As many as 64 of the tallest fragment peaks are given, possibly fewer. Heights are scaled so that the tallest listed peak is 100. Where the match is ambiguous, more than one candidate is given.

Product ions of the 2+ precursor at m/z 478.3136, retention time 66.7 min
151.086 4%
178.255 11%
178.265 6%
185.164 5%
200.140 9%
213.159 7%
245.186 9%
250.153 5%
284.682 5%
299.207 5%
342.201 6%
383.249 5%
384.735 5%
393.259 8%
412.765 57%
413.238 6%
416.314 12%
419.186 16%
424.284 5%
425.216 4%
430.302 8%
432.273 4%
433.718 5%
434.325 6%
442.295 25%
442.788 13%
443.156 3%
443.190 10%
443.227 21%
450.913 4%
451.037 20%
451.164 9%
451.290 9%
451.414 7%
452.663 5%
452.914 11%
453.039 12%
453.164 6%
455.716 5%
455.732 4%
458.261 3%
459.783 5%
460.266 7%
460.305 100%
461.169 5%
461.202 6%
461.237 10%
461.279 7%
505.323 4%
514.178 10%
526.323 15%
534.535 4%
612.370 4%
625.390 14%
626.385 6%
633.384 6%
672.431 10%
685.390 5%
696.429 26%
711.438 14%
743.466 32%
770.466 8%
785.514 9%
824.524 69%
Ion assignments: {"245.186": "y2", "672.431": "y6", "743.466": "y7", "213.159": "b2", "711.438": "b7", "824.524": "b8", "412.765": "b8++", "526.323": "y5-H2O", "185.164": "a2", "413.238": "int(EIGL)"}
Proposed peptide: VLAKEIGLL, moderate; else VLAELVAKL, very low
More than one sequence is compatible with the scan.
Precursor neutral mass: 954.613 Da

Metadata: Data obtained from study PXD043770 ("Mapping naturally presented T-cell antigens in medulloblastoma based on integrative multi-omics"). The origin of the sample is Homo sapiens. The peptides were measured without protease digestion. Mass spectrometer Orbitrap Fusion Lumos, fragmentation CID.